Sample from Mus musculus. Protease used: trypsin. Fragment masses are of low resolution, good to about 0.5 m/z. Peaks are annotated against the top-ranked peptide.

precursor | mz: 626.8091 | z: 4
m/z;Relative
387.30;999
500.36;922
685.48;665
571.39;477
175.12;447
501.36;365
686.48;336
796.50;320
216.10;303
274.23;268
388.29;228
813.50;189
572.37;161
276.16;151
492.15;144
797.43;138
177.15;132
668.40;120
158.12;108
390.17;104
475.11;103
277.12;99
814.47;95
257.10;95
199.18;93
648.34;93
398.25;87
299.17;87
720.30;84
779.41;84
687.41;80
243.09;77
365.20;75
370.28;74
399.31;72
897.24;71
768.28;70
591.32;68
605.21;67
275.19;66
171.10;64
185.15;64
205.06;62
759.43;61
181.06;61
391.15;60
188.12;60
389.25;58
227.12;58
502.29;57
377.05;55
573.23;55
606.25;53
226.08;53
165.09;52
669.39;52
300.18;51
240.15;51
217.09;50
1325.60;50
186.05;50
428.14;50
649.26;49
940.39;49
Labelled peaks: 158.12 y1-NH3, 175.12 y1, 217.09 b2, 257.10 y2-NH3, 274.23 y2, 370.28 y3-NH3, 377.05 b3, 387.30 y3, 388.29 y3 M+1, 475.11 b4-NH3, 492.15 b4, 500.36 y4, 501.36 y4 M+1, 571.39 y5, 572.37 y5 M+1, 591.32 y10++, 605.21 b5, 668.40 y6-NH3, 669.39 y6-NH3 M+1, 685.48 y6, 686.48 y6 M+1, 768.28 b6, 796.50 y7-NH3, 797.43 y7-NH3 M+1, 813.50 y7, 814.47 y7 M+1, 897.24 b7
Best hit: TN[Deamidated]C[Carbamidomethyl]DLYEKLGEYGFQNAILVR
Confidence: very likely, 95%
Alternative assignments: none
Mods: deamidation on N2 and carbamidomethylation on C3
Formula: C111H170N28O36S
Share of listed intensity explained: 70%
Cleavages seen: 14 of 20
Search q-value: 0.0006
Protein: Albumin (Alb, P07724)
Position in protein: 414-434
Neutral mass: 2503.207 Da